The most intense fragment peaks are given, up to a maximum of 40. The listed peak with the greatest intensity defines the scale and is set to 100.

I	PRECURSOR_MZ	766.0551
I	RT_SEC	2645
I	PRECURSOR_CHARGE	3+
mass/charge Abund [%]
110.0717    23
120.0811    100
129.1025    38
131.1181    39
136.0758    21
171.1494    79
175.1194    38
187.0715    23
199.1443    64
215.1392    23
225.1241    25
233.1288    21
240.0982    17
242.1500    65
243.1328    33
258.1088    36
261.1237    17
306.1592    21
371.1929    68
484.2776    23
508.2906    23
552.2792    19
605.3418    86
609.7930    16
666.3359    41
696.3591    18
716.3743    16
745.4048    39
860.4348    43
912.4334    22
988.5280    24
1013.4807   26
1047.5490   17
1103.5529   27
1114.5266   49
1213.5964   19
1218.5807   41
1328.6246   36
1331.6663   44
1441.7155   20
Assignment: IQEIIEQ[Deamidated]LDVTTSEYEKEK 55%; else IQEIIEQLDVTTSEYEKEK at M+1 40%
From protein: 60 kDa heat shock protein, mitochondrial (HSPD1, P10809) | Taxon: Homo sapiens | Precursor neutral mass: 2295.143 Da
Peak labels (top candidate):
- y1-H2O, 129.1025
- immonium Y, 136.0758
- b2-NH3, 225.1241
- b2, 242.1500
- b3, 371.1929
- b4, 484.2776
- y5, 696.3591
- y7, 912.4334
- y8, 1013.4807
- y9, 1114.5266
- y10, 1213.5964
- y11, 1328.6246
- y12, 1441.7155

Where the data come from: The material is from Homo sapiens. Conditions of this sample: strain: HEK293T; material: cells; treatment: bait: NME4. Protein cleavage by trypsin. Run on Q Exactive HF, fragmented with HCD.